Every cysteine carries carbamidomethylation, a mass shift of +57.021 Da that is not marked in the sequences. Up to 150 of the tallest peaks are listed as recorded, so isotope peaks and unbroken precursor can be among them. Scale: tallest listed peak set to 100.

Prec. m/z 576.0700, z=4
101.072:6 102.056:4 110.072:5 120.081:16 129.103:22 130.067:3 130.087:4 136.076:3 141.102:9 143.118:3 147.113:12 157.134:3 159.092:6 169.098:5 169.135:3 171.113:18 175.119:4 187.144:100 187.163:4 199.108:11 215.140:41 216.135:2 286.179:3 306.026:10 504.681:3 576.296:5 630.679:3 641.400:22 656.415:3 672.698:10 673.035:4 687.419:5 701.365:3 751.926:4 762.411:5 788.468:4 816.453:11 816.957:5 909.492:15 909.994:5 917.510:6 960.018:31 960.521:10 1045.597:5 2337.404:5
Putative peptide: TLAPTWEELSKKEFPGLAGVK
Confidence: 0.99
Modified residues: none | Chemical formula: C107H169N25O31 | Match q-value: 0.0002 | Neutral mass: 2300.251 Da | Residues the ladder does not order: T1-L2, L9-K11, P15-V20
Annotated peaks:
147.113	y1
641.400	y7
788.468	y8
917.510	y9
1045.597	y10
687.419	y13^2
751.926	y14^2
816.453	y15^2
909.492	y16^2
960.018	y17^2
672.698	y18^3
215.140	b2
286.179	b3
129.103	y1-H2O
130.087	y1-NH3
187.144	a2
141.102	int(AP-CO)
143.118	int(GL-CO)
169.098	int(AP)
171.113	int(GL)
199.108	int(PT)
216.135	int(SK)
102.056	imm(E)
120.081	imm(F)
159.092	imm(W)
673.035	y18^3 iso1
816.957	y15^2 iso1
909.994	y16^2 iso1
960.521	y17^2 iso1

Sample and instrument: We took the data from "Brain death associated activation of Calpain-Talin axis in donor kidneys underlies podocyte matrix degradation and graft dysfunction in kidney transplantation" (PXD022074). This one is from Homo sapiens. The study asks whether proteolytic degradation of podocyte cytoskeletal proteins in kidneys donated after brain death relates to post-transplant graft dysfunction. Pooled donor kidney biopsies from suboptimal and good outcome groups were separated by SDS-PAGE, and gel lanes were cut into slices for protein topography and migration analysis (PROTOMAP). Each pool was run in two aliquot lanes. Recorded for this sample: run type: fraction series; material: kidney cortex biopsy, pooled; fraction: gel slice 14. Proteolytic enzyme: trypsin. Mass spectrometer: Q Exactive HF.